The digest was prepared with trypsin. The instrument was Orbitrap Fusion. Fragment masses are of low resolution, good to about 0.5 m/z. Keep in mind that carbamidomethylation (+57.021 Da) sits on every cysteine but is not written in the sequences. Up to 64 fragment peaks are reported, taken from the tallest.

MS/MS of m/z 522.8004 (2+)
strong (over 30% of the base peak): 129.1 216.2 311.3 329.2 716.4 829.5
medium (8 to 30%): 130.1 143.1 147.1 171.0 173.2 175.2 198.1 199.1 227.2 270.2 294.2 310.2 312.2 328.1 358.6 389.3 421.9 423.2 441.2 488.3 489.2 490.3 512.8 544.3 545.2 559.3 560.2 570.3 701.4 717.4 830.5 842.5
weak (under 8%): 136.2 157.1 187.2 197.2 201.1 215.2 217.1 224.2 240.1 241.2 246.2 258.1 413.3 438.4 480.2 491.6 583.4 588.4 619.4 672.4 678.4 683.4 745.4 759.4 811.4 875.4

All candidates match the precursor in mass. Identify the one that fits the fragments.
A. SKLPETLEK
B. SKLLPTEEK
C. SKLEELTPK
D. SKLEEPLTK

Answer: A
Matched b and y fragment ions: 10 for A, 7 for B, 7 for C and 7 for D.

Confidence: very strong
Fragment annotation: 129.1 y(1)-H2O, 147.1 y(1), 198.1 b(2)-H2O, 216.2 b(2), 258.1 y(2)-H2O, 310.2 y(5)^2+, 311.3 b(3)-H2O, 329.2 b(3), 358.6 y(6)^2+, 389.3 y(3), 490.3 y(4), 619.4 y(5), 716.4 y(6), 717.4 y(6) M+1, 811.4 y(7)-H2O, 829.5 y(7), 830.5 y(7) M+1